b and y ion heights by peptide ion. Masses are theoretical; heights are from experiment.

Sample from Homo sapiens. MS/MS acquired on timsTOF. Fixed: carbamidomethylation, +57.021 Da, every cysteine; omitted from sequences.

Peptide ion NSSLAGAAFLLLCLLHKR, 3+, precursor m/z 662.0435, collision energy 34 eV
289.114 = 43 "b3"; 303.214 = 13 "y2"; 440.273 = 38 "y3"; 473.235 = 62 "b5"; 553.357 = 43 "y4"; 583.366 = 43 "y9 2+"; 601.294 = 19 "b7"; 656.900 = 27 "y10 2+"
666.441 = 24 "y5"; 672.331 = 26 "b8"; 692.418 = 43 "y11 2+"; 756.448 = 100 "y13 2+"; 791.966 = 70 "y14 2+"; 819.400 = 12 "b9"; 826.472 = 49 "y6"; 848.508 = 56 "y15 2+"
892.024 = 69 "y16 2+"; 939.556 = 38 "y7"; 1052.640 = 33 "y8"; 1165.724 = 20 "y9"

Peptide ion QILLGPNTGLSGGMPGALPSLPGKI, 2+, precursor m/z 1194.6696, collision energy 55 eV
355.234 = 23 "b3"; 414.271 = 68 "y4"; 468.318 = 75 "b4"; 525.340 = 45 "b5"; 527.355 = 30 "y5"; 711.440 = 100 "y7"; 736.435 = 46 "b7"; 824.524 = 5 "y8"
837.483 = 27 "b8"; 895.561 = 29 "y9"; 1007.588 = 17 "b10"; 1049.635 = 37 "y11"; 1294.719 = 23 "y14"; 1551.856 = 20 "y17"

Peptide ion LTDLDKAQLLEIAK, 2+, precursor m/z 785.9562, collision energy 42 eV
330.166 = 100 "b3"; 331.234 = 90 "y3"; 443.250 = 23 "b4"; 460.277 = 79 "y4"; 558.277 = 78 "b5"; 573.361 = 64 "y5"; 686.372 = 62 "b6"; 686.445 = 89 "y6"
757.409 = 88 "b7"; 814.503 = 39 "y7"; 885.468 = 28 "b8"; 885.540 = 70 "y8"; 998.552 = 85 "b9"; 1013.635 = 36 "y9"; 1128.662 = 21 "y10"; 1240.678 = 53 "b11"
1424.800 = 47 "b13"

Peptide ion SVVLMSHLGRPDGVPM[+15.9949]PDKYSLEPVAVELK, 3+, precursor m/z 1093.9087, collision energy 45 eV
286.176 = 86 "b3"; 559.345 = 72 "y5"; 754.392 = 41 "b7"; 846.932 = 57 "b16 2+"; 867.476 = 100 "b8"; 884.509 = 32 "y8"; 916.479 = 29 "y16 2+"; 924.497 = 46 "b9"
997.593 = 38 "y9"; 1292.678 = 62 "b12"; 1375.783 = 64 "y12"; 1448.768 = 23 "b14"

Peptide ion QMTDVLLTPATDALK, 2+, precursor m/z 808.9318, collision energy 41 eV
260.106 = 5 "b2"; 260.197 = 10 "y2"; 361.154 = 7 "b3"; 446.261 = 6 "y4"; 476.181 = 10 "b4"; 547.309 = 10 "y5"; 575.249 = 20 "b5"; 618.346 = 5 "y6"
688.333 = 11 "b6"; 715.398 = 100 "y7"; 801.417 = 9 "b7"; 816.446 = 38 "y8"; 902.465 = 7 "b8"; 929.530 = 39 "y9"; 1042.614 = 26 "y10"; 1141.683 = 9 "y11"
1171.603 = 5 "b11"; 1256.710 = 1 "y12"; 1357.757 = 6 "y13"

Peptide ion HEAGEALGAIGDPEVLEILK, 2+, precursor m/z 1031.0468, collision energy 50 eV
502.324 = 32 "y4"; 524.210 = 40 "b5"; 595.247 = 100 "b6"; 708.331 = 45 "b7"; 765.353 = 59 "b8"; 940.571 = 59 "y8"; 949.474 = 16 "b10"; 1006.495 = 39 "b11"
1121.522 = 62 "b12"

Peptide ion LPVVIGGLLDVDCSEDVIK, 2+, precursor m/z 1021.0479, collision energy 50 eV
211.144 = 16 "b2"; 260.197 = 15 "y2"; 310.213 = 46 "b3"; 359.265 = 2 "y3"; 409.281 = 100 "b4"; 474.292 = 3 "y4"; 522.365 = 44 "b5"; 579.386 = 16 "b6"
603.335 = 16 "y5"; 636.408 = 39 "b7"; 690.367 = 20 "y6"; 749.492 = 34 "b8"; 850.398 = 14 "y7"; 862.576 = 30 "b9"; 965.424 = 20 "y8"; 977.603 = 21 "b10"
1064.493 = 11 "y9"; 1076.671 = 10 "b11"; 1179.520 = 16 "y10"; 1191.698 = 8 "b12"; 1292.604 = 9 "y11"; 1405.688 = 34 "y12"; 1438.761 = 2 "b14"; 1462.709 = 5 "y13"
1519.731 = 16 "y14"; 1567.804 = 2 "b15"; 1632.815 = 10 "y15"

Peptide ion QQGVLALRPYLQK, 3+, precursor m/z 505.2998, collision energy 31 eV
388.255 = 70 "y3"; 402.740 = 24 "y6 2+"; 413.214 = 37 "b4"; 494.801 = 50 "y8 2+"; 551.343 = 43 "y9 2+"; 600.877 = 100 "y10 2+"; 629.388 = 42 "y11 2+"; 648.372 = 28 "y5"
917.557 = 59 "y7"; 988.594 = 62 "y8"; 1101.678 = 76 "y9"

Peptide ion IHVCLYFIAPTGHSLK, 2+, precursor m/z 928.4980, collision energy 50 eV
251.150 = 48 "b2"; 347.229 = 31 "y3"; 350.219 = 57 "b3"; 510.249 = 34 "b4"; 541.309 = 59 "y5"; 623.333 = 48 "b5"; 739.410 = 34 "y7"; 786.397 = 25 "b6"
810.447 = 30 "y8"; 923.531 = 34 "y9"; 933.465 = 100 "b7"; 1046.549 = 43 "b8"; 1070.599 = 42 "y10"; 1233.663 = 22 "y11"; 1506.777 = 29 "y13"

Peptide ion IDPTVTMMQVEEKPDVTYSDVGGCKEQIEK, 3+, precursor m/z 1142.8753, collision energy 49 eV
496.247 = 100 "y8 2+"; 524.758 = 93 "y9 2+"; 526.287 = 71 "b5"; 574.292 = 94 "y10 2+"; 627.335 = 68 "b6"; 756.854 = 66 "y13 2+"; 758.375 = 68 "b7"; 774.436 = 62 "y6"
889.416 = 53 "b8"; 962.951 = 33 "y17 2+"; 1017.474 = 73 "b9"; 1026.999 = 100 "y18 2+"; 1048.509 = 75 "y9"; 1091.520 = 61 "y19 2+"; 1140.524 = 12 "b20 2+"; 1156.042 = 88 "y20 2+"
1269.605 = 87 "y22 2+"; 1613.748 = 52 "y14"

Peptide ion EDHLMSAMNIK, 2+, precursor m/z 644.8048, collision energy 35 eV
374.240 = 59 "y3"; 382.136 = 100 "b3"; 495.220 = 46 "b4"; 505.280 = 41 "y4"; 576.317 = 4 "y5"; 626.260 = 30 "b5"; 663.349 = 29 "y6"; 713.292 = 31 "b6"
784.329 = 31 "b7"; 794.390 = 16 "y7"; 907.474 = 82 "y8"; 915.370 = 30 "b8"; 1029.413 = 5 "b9"; 1044.533 = 32 "y9"; 1142.497 = 10 "b10"